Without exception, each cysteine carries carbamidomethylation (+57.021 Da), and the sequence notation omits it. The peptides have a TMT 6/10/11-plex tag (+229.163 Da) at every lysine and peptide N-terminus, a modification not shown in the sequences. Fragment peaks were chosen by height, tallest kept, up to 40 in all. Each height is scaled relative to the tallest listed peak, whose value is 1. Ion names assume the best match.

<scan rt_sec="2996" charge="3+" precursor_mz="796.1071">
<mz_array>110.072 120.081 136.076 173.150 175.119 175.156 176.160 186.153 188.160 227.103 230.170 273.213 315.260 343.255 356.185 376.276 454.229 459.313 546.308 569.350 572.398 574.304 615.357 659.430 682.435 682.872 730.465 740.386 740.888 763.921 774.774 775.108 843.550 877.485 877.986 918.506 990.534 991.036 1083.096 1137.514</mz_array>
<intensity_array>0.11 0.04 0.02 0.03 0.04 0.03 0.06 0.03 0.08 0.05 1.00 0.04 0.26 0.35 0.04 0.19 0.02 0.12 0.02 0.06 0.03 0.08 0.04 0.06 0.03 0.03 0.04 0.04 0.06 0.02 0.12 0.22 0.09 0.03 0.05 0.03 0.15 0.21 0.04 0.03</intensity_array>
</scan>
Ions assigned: y1 = 376.28, b1 = 343.26, b3 = 569.35, b4 = 682.44, b10++ = 682.87, b11++ = 740.39, y2-CH4SO = 459.31, y3-CH4SO = 572.40, y4-CH4SO = 659.43, y5-CH4SO = 730.47, y6-CH4SO = 843.55, a1 = 315.26, prec-CH4SO+++ = 774.77, internal PELN = 454.23, cleaved tag = 230.17, b11++ 13C = 740.89, prec-CH4SO+++ 13C = 775.11
Putative peptide: LPELNPAERDDLASIM[Oxidation]K (90%)
PTMs: oxidation on M16; Theoretical neutral mass: 2385.2979 Da; Error: +0.6 ppm; Intensity explained: 68%; Protein: Galactose-1-phosphate uridylyltransferase (Galt, Q03249); Residues: 264-280; Species: Mus musculus; Residues the ladder does not order: P2-E3, N5-D10, L12-M16

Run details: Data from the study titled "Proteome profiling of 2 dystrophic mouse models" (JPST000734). Organism of origin: Mus musculus. Conditions of this sample: strain: C57BL/6 background; material: tibialis anterior muscle; health: mixed: healthy and Duchenne muscular dystrophy models; time: 16 weeks of age; multiplexed genotypes: wild type, mdx, mdx52 (3 mice each); fraction: IEF fraction 35. Digestion protease: trypsin. Instrument and fragmentation method: Q Exactive, HCD.